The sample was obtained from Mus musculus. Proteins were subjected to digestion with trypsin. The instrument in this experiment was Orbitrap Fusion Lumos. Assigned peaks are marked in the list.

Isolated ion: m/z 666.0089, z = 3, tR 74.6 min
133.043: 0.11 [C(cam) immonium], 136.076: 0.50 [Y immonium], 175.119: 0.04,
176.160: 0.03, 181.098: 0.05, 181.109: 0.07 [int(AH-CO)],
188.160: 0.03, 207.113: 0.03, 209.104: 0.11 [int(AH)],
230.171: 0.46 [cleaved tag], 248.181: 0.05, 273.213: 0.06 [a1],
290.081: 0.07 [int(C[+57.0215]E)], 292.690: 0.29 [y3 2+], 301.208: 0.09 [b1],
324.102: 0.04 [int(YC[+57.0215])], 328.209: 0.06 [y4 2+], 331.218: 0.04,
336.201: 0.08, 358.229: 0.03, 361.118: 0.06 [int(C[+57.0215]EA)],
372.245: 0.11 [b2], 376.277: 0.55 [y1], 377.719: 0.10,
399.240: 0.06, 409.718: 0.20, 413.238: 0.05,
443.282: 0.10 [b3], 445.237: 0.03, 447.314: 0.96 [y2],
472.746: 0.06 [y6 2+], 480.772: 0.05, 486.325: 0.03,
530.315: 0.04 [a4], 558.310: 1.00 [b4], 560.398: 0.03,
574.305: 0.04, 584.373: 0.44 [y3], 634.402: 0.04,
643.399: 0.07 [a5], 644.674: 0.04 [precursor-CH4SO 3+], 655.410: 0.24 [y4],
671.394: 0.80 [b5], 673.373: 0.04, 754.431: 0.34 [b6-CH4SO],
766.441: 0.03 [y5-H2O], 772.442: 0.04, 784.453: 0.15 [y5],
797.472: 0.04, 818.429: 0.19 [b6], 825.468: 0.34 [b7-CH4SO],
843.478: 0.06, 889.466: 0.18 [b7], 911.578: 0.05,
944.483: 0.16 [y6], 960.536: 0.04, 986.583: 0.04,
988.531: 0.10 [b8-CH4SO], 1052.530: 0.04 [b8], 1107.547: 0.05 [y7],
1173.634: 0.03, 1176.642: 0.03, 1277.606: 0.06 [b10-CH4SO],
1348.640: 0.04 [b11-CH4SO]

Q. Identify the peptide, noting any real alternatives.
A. [+229.1629]-AAADLM[+15.9949]AYC[+57.0215]EAHAK[+229.1629]
ID confidence: secure, 99%